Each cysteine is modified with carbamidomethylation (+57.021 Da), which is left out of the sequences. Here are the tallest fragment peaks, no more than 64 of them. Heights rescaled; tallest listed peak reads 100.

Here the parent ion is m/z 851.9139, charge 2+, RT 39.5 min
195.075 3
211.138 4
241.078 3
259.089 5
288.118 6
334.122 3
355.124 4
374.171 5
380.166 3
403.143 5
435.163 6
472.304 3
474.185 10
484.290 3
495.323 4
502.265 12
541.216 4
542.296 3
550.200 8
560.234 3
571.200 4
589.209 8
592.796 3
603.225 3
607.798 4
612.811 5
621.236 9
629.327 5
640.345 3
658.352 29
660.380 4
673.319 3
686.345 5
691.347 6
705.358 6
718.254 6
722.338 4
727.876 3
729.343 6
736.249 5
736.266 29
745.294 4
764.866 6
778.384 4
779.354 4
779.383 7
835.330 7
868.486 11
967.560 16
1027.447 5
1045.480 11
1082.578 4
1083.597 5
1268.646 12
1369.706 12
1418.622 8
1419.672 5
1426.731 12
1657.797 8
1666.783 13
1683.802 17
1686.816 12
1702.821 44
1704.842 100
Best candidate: GVKPEFPLVDADTGEE
ID confidence: 0.99
Chemical formula: C75H115N17O28; Explained intensity: 49%; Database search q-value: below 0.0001; From protein: DNA-directed RNA polymerase subunit beta (rpoB, B8GZW7); Residues: 254-269; Precursor neutral mass: 1701.813 Da; Specificity: one end was not made by the enzyme
Peak identities: y2-H2O 259.089 | internal-ADT 288.118 | y3 334.122 | internal-PEF 374.171 | internal-DADT 403.143 | b9++ 484.290 | internal-KPEF 502.265 | y5 550.200 | y6-H2O 603.225 | y6 621.236 | b6-H2O 640.345 | b6 658.352 | b14-NH3++ 705.358 | y7-H2O 718.254 | y7 736.266 | y14-H2O++ 764.866 | b15++ 778.384 | y8 835.330 | b8 868.486 | b9 967.560 | y10-H2O 1027.447 | y10 1045.480 | b10 1082.578 | b12 1268.646 | b13 1369.706 | y13 1418.622 | b14 1426.731 | parent 1702.821

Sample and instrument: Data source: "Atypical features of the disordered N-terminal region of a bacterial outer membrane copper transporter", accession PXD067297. Organism of origin: Caulobacter vibrioides NA1000. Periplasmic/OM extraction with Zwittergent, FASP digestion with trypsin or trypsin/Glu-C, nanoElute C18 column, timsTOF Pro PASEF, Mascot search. The sample was digested using trypsin. The measurements were made on timsTOF Pro.